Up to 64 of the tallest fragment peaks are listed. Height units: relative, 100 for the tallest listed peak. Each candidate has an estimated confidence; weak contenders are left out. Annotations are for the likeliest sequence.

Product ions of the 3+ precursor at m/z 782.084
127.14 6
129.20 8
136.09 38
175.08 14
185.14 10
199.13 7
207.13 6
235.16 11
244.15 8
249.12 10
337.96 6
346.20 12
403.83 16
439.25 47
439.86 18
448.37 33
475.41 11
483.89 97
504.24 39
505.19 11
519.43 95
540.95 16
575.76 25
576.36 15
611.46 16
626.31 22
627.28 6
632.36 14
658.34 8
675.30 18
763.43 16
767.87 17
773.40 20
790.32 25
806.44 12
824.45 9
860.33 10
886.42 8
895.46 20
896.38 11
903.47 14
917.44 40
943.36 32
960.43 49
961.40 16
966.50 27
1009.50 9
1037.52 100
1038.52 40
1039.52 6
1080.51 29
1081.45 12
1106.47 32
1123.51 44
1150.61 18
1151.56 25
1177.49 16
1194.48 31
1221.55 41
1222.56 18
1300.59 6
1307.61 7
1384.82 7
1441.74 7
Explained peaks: {"y1 +R": 175.08, "y3 +GN": 346.20, "y5 +GT": 504.24, "y6 +K[Carbamyl]": 675.30, "y6++": 337.96, "y7 +D": 790.32, "y8 +L": 903.47, "y9 +G": 960.43, "y10 +Y": 1123.51, "y11 +A": 1194.48, "y12 +L": 1307.61, "y17++": 860.33, "b4++": 249.12, "b5 +E": 626.31, "b7 +PT": 824.45, "b8 +A": 895.46, "b8++": 448.37, "b9 +A": 966.50, "b10 +A": 1037.52, "b10++": 519.43, "b11 +L": 1150.61, "b11++": 575.76, "b12 +A": 1221.55, "b12++": 611.46, "b13 +Y": 1384.82, "b14 +G": 1441.74, "y6-NH3": 658.34, "y7-NH3": 773.40, "y8-NH3": 886.42, "y9-NH3": 943.36, "y10-NH3": 1106.47, "y11-NH3": 1177.49, "b7-H2O": 806.44, "a10": 1009.50, "b9++ or y14+++": 483.89, "imm. Y": 136.09, "y5 13C": 505.19, "b5 13C": 627.28, "b8 13C": 896.38, "y9 13C": 961.40, "b10 13C": 1038.52, "b12 13C": 1222.56}
Plausible peptides: {"RIINEPTAAALAYGLDK[Carbamyl]GTGNR": "highly likely, 90%"}
Mods: carbamylation on K17 | Elemental formula: C100H166N32O33 | Share of listed intensity explained: 76% | Backbone bonds with an ion: 15 of 21

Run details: Digest: trypsin. Acquisition details: instrument Orbitrap Fusion, fragmentation HCD. Fragment masses are of low resolution, good to about 0.5 m/z.